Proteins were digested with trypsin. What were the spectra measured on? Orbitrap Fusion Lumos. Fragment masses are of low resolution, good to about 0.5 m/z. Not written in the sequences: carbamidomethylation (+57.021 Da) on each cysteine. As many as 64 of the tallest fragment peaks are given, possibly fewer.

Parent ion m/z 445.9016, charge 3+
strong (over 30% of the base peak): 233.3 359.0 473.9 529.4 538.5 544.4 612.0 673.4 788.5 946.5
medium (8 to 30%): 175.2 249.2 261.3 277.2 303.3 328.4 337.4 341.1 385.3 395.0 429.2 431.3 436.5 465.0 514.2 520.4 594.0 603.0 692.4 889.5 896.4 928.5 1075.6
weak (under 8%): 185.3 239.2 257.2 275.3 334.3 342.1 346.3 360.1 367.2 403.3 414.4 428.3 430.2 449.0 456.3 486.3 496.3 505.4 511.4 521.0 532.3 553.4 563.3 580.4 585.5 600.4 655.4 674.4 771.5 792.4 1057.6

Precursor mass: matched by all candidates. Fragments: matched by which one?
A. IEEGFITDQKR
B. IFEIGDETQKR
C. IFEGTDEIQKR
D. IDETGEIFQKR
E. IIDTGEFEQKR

The answer is C. Per candidate, the matched b and y ions number 5 for A, 10 for B, 16 for C, 5 for D and 5 for E.

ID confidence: 0.99
Peak annotations: 175.2 -> y1 | 233.3 -> a2 | 261.3 -> b2 | 303.3 -> y2 | 328.4 -> y5-H2O 2+ | 337.4 -> y5 2+ | 395.0 -> y6 2+ | 429.2 -> b4-H2O | 431.3 -> y3 | 465.0 -> y8-H2O 2+ | 473.9 -> y8 2+ | 529.4 -> y9-H2O 2+ | 538.5 -> y9 2+ | 544.4 -> y4 | 603.0 -> y10-H2O 2+ | 612.0 -> y10 2+ | 655.4 -> y5-H2O | 673.4 -> y5 | 674.4 -> y5 isotope | 788.5 -> y6 | 792.4 -> b7 | 889.5 -> y7 | 928.5 -> y8-H2O | 946.5 -> y8 | 1057.6 -> y9-H2O | 1075.6 -> y9